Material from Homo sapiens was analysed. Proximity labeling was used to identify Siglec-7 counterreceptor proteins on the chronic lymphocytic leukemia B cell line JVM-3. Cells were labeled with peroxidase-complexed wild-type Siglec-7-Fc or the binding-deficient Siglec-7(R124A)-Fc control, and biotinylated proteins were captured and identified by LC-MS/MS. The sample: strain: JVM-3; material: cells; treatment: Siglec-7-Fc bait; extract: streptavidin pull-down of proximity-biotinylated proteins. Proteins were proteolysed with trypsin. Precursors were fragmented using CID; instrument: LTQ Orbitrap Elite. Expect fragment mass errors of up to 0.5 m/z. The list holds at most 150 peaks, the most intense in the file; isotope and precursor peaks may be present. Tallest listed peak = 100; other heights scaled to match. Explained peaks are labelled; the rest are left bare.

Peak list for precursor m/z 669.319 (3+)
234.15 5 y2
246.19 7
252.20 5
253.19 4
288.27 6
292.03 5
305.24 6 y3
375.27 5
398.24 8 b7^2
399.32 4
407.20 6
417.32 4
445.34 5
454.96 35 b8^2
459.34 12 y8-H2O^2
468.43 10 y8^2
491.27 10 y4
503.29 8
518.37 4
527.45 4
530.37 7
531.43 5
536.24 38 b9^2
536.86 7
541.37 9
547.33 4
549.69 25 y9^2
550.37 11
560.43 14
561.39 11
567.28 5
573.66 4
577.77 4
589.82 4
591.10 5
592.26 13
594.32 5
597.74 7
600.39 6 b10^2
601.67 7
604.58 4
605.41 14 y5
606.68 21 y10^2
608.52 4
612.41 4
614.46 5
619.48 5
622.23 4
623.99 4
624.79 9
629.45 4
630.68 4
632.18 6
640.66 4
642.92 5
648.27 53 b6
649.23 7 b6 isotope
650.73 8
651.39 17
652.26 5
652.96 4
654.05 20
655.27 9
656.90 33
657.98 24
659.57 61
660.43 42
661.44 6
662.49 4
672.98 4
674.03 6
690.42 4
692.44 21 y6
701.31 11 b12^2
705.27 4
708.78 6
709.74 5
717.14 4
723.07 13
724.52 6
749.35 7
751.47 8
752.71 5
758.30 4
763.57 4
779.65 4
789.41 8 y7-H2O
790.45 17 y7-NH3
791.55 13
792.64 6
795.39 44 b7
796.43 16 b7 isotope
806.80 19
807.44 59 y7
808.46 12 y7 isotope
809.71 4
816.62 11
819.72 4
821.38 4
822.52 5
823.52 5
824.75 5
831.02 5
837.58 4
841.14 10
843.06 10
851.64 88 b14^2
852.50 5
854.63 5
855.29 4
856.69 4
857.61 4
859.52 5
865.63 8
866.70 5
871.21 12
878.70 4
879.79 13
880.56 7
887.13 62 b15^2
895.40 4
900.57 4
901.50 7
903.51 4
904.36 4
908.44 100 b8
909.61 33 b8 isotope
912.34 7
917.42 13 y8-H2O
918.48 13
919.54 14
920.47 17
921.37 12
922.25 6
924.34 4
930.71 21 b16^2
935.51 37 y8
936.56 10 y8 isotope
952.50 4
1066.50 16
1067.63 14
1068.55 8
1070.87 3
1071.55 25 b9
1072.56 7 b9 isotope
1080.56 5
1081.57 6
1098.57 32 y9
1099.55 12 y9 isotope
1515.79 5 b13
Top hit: (fo)-HPVTGQFLYQDSNWASK
Confidence: 70%
Next best: HPVT(fo)GQFLYQDSNWASK, 10%
Observed mass: 2004.935 Da